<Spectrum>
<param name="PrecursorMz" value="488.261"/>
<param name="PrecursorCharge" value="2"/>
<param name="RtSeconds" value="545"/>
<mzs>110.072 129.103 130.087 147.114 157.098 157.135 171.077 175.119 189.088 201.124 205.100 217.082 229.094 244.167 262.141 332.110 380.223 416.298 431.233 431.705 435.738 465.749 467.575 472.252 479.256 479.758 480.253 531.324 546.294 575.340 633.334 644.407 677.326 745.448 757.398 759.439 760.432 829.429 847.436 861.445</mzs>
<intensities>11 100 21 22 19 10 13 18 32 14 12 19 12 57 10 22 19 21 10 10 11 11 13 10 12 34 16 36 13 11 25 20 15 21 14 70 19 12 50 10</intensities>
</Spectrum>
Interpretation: SEDIDKIR
Reliability: very high
PTMs: none
Monoisotopic mass: 974.5033 Da
Matched intensity: 32%
Cleavages seen: 5 of 7
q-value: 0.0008
Protein: Stage 0 sporulation protein A homolog (DEACI_2920, A0A8S0X026)
Location: 82-89
Organism: Acididesulfobacillus acetoxydans
Stretches of unproven order: S1-E2, K6-I7
Ion assignments: 175.119 [y1], 189.088 [a2], 217.082 [b2], 332.110 [b3], 380.223 [y6²⁺], 416.298 [y3], 435.738 [y7-H2O²⁺], 479.256 [prec-H2O²⁺], 531.324 [y4], 644.407 [y5], 759.439 [y6]

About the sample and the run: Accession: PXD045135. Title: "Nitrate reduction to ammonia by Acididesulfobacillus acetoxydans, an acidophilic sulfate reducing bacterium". Sample origin: Acididesulfobacillus acetoxydans. Sample conditions: strain: DSM 29876; material: cells; medium: anoxic basal medium with glycerol and yeast extract; time: mid-exponential phase; treatment: sulfate as electron acceptor (20 mM sulfate). The digestion used trypsin. Instrument = Orbitrap Exploris 480; fragmentation = HCD.